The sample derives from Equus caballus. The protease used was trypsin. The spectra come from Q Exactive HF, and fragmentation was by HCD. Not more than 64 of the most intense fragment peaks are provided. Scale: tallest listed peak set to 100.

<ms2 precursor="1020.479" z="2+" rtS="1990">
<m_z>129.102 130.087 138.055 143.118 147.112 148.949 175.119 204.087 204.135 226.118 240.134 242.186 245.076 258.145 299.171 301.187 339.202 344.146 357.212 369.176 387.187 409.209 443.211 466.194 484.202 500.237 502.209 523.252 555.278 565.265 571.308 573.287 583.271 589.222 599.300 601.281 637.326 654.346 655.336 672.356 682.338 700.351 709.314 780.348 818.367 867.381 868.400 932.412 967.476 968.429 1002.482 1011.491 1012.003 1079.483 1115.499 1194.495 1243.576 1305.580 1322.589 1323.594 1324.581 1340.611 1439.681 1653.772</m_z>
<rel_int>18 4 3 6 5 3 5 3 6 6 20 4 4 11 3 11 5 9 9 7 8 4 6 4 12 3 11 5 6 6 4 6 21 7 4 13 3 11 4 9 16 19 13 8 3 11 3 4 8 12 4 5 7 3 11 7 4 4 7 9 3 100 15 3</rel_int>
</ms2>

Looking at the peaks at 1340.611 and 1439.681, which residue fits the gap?
The residue matching the gap of 99.070 is valine (V), residue mass 99.068.

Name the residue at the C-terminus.
That is lysine (K).

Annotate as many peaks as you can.
- y1-H2O, 129.102
- y1-NH3, 130.087
- y1, 147.112
- int PQ, 226.118
- b2-H2O, 240.134
- int ED, 245.076
- b2, 258.145
- int EDV, 344.146
- b3-H2O, 369.176
- b3, 387.187
- y3, 409.209
- int EDVV, 443.211
- b4-H2O, 484.202
- b4, 502.209
- y4, 523.252
- a5, 573.287
- b5-H2O, 583.271
- b5, 601.281
- a6, 672.356
- b6-H2O, 682.338
- b6, 700.351
- y6, 709.314
- y7, 780.348
- y8, 867.381
- y9, 968.429
- y10, 1115.499
- y12-H2O, 1322.589
- y12-NH3, 1323.594
- y12, 1340.611
- y13, 1439.681
- y15, 1653.772

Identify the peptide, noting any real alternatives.
EKEDVVPQFTSAGENFDK - secure, 99%

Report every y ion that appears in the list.
y1, y3, y4, y6, y7, y8, y9, y10, y12, y13 and y15.

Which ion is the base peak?
At m/z 1340.611 the ion is y12, which denotes the last 12 residues (PQFTSAGENFDK), charge 1+.

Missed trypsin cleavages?
1 missed: after K2.

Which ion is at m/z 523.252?
The m/z 523.252 peak is y4, meaning the last 4 residues (NFDK), charge 1+.